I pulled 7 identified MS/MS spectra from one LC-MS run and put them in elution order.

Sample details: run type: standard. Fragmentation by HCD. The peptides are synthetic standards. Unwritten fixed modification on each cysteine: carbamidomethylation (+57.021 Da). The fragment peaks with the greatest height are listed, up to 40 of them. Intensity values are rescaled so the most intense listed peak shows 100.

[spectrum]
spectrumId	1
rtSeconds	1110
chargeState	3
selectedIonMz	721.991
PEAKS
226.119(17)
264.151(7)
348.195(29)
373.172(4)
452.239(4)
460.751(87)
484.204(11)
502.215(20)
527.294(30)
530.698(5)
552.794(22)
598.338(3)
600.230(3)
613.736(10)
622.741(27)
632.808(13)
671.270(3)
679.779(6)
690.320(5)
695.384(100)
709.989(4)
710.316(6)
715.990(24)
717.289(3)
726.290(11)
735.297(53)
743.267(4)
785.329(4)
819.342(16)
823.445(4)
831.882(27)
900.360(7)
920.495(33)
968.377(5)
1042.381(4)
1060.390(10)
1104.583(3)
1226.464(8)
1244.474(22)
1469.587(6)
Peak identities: 527.294 (y5); 264.151 (y5²⁺); 695.384 (y7); 348.195 (y7²⁺); 823.445 (y8); 920.495 (y9); 460.751 (y9²⁺); 1104.583 (y11); 552.794 (y11²⁺); 632.808 (y12²⁺); 690.320 (y13²⁺); 831.882 (y16²⁺); 373.172 (b3); 502.215 (b4); 785.329 (b7); 900.360 (b8); 1060.390 (b9); 530.698 (b9²⁺); 1244.474 (b11); 622.741 (b11²⁺); 671.270 (b12²⁺); 1469.587 (b13); 735.297 (b13²⁺); 819.342 (b15²⁺); 452.239 (y9-NH3²⁺); 484.204 (b4-H2O); 1042.381 (b9-H2O); 1226.464 (b11-H2O); 613.736 (b11-H2O²⁺); 726.290 (b13-H2O²⁺); 715.990 (precursor-H2O³⁺); 226.119 (int(PQ))
Ranking:
1. EDKEPGEDCPSPQPAPASPR, 0.99
Explained intensity: 95%

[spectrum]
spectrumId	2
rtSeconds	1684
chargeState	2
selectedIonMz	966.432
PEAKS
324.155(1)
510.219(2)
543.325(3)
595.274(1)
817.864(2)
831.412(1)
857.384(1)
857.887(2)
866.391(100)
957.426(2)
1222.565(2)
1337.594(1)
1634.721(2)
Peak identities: 543.325 (y5); 831.412 (y8); 1222.565 (y13); 1337.594 (y14); 1634.721 (y17); 817.864 (y17²⁺); 866.391 (y18²⁺); 595.274 (b6); 857.384 (y18-H2O²⁺); 957.426 (precursor-H2O²⁺); 324.155 (int(EPP)); 510.219 (int(PPEAD)); 857.887 (y18-H2O²⁺ iso1)
Ranking:
1. AEPPEADGGGGYGCAPGLTR, 0.90
Explained intensity: 100%

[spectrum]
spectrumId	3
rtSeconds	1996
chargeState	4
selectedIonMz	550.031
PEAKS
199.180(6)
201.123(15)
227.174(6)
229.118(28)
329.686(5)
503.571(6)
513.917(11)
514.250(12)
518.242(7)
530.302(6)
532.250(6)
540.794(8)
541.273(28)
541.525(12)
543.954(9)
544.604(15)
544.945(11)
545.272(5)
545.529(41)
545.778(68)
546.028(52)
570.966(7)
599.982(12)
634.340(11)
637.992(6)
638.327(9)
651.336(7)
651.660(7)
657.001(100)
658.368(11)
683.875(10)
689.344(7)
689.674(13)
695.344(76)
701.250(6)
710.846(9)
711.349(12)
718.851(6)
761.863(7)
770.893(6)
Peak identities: 658.368 (y5); 329.686 (y5²⁺); 683.875 (y11²⁺); 770.893 (y13²⁺); 570.966 (y15³⁺); 599.982 (y16³⁺); 637.992 (y17³⁺); 657.001 (y18³⁺); 695.344 (y19³⁺); 229.118 (b2); 513.917 (b15³⁺); 761.863 (b15-NH3²⁺); 201.123 (a2); 545.529 (precursor-H2O⁴⁺); 545.778 (precursor-NH3⁴⁺); 514.250 (b15³⁺ iso1); 546.028 (precursor-NH3⁴⁺ iso1); 638.327 (y17³⁺ iso1)
Ranking:
1. LDGNSGLSSEKISHNPWSLR, 0.90
Explained intensity: 70%

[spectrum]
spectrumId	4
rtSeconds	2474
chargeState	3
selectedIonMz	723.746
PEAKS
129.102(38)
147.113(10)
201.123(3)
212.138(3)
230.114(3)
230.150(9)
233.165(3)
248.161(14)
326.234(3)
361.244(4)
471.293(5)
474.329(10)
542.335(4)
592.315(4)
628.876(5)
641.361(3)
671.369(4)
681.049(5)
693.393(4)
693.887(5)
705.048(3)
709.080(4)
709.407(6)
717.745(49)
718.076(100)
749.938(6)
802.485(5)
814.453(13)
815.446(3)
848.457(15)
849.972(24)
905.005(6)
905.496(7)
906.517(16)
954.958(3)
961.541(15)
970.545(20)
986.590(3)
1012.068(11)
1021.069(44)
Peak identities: 147.113 (y1); 248.161 (y2); 361.244 (y3); 474.329 (y4); 802.485 (y7); 986.590 (y9); 628.876 (y12²⁺); 693.393 (y13²⁺); 749.938 (y14²⁺); 814.453 (y15²⁺); 849.972 (y16²⁺); 906.517 (y17²⁺); 970.545 (y18²⁺); 1021.069 (y19²⁺); 681.049 (y19³⁺); 230.150 (b2); 471.293 (b4); 542.335 (b5); 671.369 (b6); 592.315 (b11²⁺); 848.457 (b16²⁺); 905.005 (b17²⁺); 961.541 (b18²⁺); 1012.068 (b19²⁺); 129.102 (y1-H2O); 212.138 (b2-H2O); 717.745 (precursor-H2O³⁺); 718.076 (precursor-NH3³⁺); 230.114 (int(TQ))
Ranking:
1. KTQLAEIEAQAALGRDILTK, 0.99
Explained intensity: 91%

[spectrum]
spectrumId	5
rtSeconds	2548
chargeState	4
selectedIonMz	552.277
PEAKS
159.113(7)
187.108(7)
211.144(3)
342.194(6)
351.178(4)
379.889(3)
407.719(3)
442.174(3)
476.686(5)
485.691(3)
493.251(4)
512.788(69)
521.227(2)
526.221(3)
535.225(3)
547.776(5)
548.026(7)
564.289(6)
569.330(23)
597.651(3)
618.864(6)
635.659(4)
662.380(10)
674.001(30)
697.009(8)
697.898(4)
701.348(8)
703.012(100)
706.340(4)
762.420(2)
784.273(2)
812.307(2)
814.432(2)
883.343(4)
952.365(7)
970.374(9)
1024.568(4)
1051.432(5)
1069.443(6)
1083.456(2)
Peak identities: 493.251 (y4); 564.289 (y5); 701.348 (y6); 351.178 (y6²⁺); 814.432 (y7); 407.719 (y7²⁺); 1024.568 (y9); 512.788 (y9²⁺); 342.194 (y9³⁺); 569.330 (y10²⁺); 379.889 (y10³⁺); 618.864 (y11²⁺); 662.380 (y12²⁺); 697.898 (y13²⁺); 762.420 (y14²⁺); 635.659 (y17³⁺); 674.001 (y18³⁺); 703.012 (y19³⁺); 187.108 (b2); 812.307 (b7); 883.343 (b8); 442.174 (b8²⁺); 970.374 (b9); 485.691 (b9²⁺); 1069.443 (b10); 535.225 (b10²⁺); 952.365 (b9-H2O); 476.686 (b9-H2O²⁺); 1051.432 (b10-H2O); 526.221 (b10-H2O²⁺); 159.113 (a2); 547.776 (precursor-H2O⁴⁺); 548.026 (precursor-NH3⁴⁺); 211.144 (int(LP))
Ranking:
1. VSDDHEEASVLPLLHAGFNR, 0.99
Explained intensity: 94%

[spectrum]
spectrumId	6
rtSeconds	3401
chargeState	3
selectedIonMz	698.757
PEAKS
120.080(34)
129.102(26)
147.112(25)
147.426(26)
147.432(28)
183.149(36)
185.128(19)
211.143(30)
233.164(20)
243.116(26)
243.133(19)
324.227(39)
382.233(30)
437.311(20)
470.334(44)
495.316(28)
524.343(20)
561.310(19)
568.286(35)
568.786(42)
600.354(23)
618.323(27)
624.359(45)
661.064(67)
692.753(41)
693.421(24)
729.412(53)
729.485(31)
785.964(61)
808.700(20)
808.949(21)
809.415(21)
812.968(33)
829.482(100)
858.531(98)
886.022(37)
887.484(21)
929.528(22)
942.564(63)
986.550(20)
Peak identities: 147.112 (y1); 470.334 (y4); 729.412 (y7); 929.528 (y9); 986.550 (y10); 785.964 (y15²⁺); 829.482 (y16²⁺); 886.022 (y17²⁺); 942.564 (y18²⁺); 661.064 (y19³⁺); 211.143 (b2); 324.227 (b3); 437.311 (b4); 524.343 (b5); 812.968 (b16²⁺); 129.102 (y1-H2O); 183.149 (a2); 692.753 (precursor-H2O³⁺); 120.080 (immonium F)
Ranking:
1. LPLLSPKFLVGTVGSDPLIK, 0.90
Explained intensity: 55%

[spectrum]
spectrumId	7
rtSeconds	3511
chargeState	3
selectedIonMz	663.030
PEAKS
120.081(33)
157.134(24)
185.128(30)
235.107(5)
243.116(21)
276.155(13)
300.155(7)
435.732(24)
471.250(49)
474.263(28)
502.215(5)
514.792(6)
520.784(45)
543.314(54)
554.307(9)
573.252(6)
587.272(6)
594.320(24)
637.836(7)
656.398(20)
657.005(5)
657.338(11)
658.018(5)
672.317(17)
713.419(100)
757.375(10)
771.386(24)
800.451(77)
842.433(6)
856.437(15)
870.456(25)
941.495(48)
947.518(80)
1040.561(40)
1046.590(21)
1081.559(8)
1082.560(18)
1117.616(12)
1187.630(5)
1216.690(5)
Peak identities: 276.155 (y2); 543.314 (y5); 656.398 (y6); 713.419 (y7); 800.451 (y8); 947.518 (y9); 474.263 (y9²⁺); 1046.590 (y10); 1117.616 (y11); 1216.690 (y12); 185.128 (b2); 300.155 (b3); 502.215 (b5); 573.252 (b6); 672.317 (b7); 771.386 (b8); 870.456 (b9); 941.495 (b10); 1040.561 (b11); 1187.630 (b12); 514.792 (y10-H2O²⁺); 157.134 (a2); 235.107 (int(FS)); 120.081 (immonium F)
Ranking:
1. ALDSDAVVVAVFSGLPAVEK, 0.99
Explained intensity: 72%